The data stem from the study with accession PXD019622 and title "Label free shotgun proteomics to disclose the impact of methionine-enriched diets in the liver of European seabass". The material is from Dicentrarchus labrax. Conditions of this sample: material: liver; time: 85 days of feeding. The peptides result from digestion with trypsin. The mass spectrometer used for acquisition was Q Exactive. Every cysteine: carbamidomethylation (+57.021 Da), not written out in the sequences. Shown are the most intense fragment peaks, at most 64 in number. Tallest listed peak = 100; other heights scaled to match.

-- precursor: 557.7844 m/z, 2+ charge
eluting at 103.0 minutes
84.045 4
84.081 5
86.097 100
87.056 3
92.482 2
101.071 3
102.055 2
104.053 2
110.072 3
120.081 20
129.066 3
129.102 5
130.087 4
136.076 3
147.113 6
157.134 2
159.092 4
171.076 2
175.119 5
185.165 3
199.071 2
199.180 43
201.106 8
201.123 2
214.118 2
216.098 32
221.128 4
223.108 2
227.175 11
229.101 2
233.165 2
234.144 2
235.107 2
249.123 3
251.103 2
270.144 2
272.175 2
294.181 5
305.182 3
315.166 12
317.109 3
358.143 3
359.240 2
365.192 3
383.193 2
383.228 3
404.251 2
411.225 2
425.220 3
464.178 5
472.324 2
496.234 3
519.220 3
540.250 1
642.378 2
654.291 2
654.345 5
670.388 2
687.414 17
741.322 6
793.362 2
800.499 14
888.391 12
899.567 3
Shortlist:
* LIFSNDMFK (confident)
PTMs: none | Share of listed intensity explained: 56% | Backbone bonds with an ion: 7 of 8 | Measured neutral mass: 1113.554 Da
Identified fragments:
84.045 4 "?"
84.081 5 "K-NH3 immonium"
86.097 100 "L/I immonium"
87.056 3 "N immonium"
92.482 2 "?"
101.071 3 "?"
102.055 2 "?"
104.053 2 "M immonium"
110.072 3 "?"
120.081 20 "F immonium"
129.066 3 "?"
129.102 5 "y1-H2O"
130.087 4 "y1-NH3"
136.076 3 "?"
147.113 6 "y1"
157.134 2 "?"
159.092 4 "?"
171.076 2 "?"
175.119 5 "?"
185.165 3 "?"
199.071 2 "?"
199.180 43 "a2"
201.106 8 "?"
201.123 2 "?"
214.118 2 "?"
216.098 32 "?"
221.128 4 "?"
223.108 2 "?"
227.175 11 "b2"
229.101 2 "?"
233.165 2 "?"
234.144 2 "?"
235.107 2 "FS internal"
249.123 3 "?"
251.103 2 "?"
270.144 2 "?"
272.175 2 "?"
294.181 5 "y2"
305.182 3 "?"
315.166 12 "?"
317.109 3 "SND internal"
358.143 3 "?"
359.240 2 "?"
365.192 3 "?"
383.193 2 "?"
383.228 3 "?"
404.251 2 "?"
411.225 2 "?"
425.220 3 "y3"
464.178 5 "FSND internal"
472.324 2 "?"
496.234 3 "?"
519.220 3 "?"
540.250 1 "y4"
642.378 2 "?"
654.291 2 "y5"
654.345 5 "?"
670.388 2 "?"
687.414 17 "?"
741.322 6 "y6"
793.362 2 "?"
800.499 14 "?"
888.391 12 "y7"
899.567 3 "?"
Likely also present: TNVIQSLLAR [z=2] - y1 175.119, b2 216.098, b3 315.166, y3 359.240, y4 472.324, y6 687.414, y7 800.499, y8 899.567